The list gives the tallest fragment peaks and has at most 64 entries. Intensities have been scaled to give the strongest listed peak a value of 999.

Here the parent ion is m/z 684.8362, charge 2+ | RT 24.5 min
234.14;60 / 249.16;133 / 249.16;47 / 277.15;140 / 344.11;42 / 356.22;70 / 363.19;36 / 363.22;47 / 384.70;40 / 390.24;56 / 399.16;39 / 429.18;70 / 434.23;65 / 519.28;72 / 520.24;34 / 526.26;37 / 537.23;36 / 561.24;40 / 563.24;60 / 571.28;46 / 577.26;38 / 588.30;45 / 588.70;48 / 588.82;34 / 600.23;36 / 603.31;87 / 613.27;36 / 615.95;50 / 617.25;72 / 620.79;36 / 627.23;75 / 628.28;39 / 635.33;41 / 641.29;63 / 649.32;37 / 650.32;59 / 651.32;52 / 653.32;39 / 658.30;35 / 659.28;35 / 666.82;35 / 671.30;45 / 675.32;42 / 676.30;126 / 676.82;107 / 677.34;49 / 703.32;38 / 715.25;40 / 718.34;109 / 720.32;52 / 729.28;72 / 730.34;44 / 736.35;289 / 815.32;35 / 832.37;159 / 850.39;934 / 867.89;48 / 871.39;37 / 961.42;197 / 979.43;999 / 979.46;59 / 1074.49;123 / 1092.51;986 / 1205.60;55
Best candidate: YLIENSTNAESK (0.99)
Modifications: none | Molecular formula: C58H93N15O23 | Calculated monoisotopic mass: 1367.6569 Da | Precursor error: +0.7 ppm | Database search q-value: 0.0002
Peak identities:
y9	979.43
y10	1092.51
y8	850.39
y7	736.35
y9-H2O	961.42
y8-H2O	832.37
b2	277.15
a2	249.16
y10-H2O	1074.49
y7-H2O	718.34
y11^2	603.31
b4	519.28
y4	434.23
y2	234.14
b3	390.24
y11	1205.60
b6-NH3	703.32
y6	649.32
y3	363.19

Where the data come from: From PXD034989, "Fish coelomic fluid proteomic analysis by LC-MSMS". Digestion was done with trypsin. For these measurements the instrument was timsTOF Pro.